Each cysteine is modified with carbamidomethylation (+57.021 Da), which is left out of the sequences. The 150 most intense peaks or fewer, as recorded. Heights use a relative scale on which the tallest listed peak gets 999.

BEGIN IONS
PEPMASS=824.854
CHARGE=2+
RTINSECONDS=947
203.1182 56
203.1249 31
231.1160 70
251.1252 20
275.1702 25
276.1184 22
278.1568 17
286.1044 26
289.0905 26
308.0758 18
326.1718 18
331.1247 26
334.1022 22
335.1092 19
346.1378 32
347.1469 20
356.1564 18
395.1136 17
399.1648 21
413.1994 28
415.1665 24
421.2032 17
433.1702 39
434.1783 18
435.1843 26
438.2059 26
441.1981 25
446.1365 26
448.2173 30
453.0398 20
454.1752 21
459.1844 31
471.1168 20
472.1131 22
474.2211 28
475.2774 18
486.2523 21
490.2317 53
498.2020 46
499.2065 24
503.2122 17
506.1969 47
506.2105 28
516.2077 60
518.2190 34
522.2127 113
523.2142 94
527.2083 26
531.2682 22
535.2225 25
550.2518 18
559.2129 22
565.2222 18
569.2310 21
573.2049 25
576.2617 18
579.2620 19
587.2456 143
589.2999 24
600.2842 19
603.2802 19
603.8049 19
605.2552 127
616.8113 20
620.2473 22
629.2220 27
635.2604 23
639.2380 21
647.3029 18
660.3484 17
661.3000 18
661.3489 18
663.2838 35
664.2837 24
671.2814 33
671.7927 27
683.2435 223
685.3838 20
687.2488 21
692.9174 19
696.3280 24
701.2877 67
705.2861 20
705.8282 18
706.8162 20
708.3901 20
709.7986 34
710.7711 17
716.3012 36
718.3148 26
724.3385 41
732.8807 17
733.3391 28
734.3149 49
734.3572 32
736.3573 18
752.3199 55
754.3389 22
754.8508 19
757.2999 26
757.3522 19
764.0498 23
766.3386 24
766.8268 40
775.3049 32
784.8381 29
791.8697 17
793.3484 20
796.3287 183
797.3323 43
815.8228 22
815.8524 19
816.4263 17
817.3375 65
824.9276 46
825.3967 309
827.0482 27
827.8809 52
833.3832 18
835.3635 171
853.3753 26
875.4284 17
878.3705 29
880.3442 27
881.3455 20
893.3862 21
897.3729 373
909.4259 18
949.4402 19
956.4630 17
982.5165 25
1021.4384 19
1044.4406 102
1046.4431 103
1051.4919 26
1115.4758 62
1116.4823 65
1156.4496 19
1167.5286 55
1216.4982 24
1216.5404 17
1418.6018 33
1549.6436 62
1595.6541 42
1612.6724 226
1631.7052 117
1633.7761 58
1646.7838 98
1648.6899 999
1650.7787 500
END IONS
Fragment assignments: 203.1182 [a2], 231.1160 [b2], 334.1022 [internal MDS], 346.1378 [b3], 415.1665 [b4-H2O], 421.2032 [internal TAFT], 433.1702 [b4], 506.1969 [y4-NH3], 516.2077 [b5-H2O], 587.2456 [b6-H2O], 605.2552 [b6], 683.2435 [y5], 701.2877 [y12-NH3^2+], 709.7986 [y12^2+], 734.3149 [b7-H2O], 752.3199 [b7], 775.3049 [y13^2+], 796.3287 [y6], 797.3323 [y6 isotope], 815.8524 [p-H2O^2+], 835.3635 [b8-H2O], 853.3753 [b8], 880.3442 [y7-NH3], 881.3455 [y7-NH3 isotope], 897.3729 [y7], 1044.4406 [y8], 1115.4758 [y9], 1116.4823 [y9 isotope], 1216.5404 [y10], 1418.6018 [y12], 1549.6436 [y13], 1648.6899 [p]
ID: VMDSTAFTLCM(+15.99)DNK (confidence 99%)
Cleavages seen: 9 of 13; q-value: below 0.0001; Observed mass: 1647.693 Da; Order not fixed by the main ion series: C10-K14

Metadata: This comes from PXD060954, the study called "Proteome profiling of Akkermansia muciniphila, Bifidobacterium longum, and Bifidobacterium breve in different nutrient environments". The sample originates from Akkermansia muciniphila ATCC BAA-835. Sample details: strain: ATCC BAA-835; treatment: monoculture; medium: BHI base medium; material: cell pellet; time: 24 h. Digested with trypsin. The measurements were made on timsTOF Pro.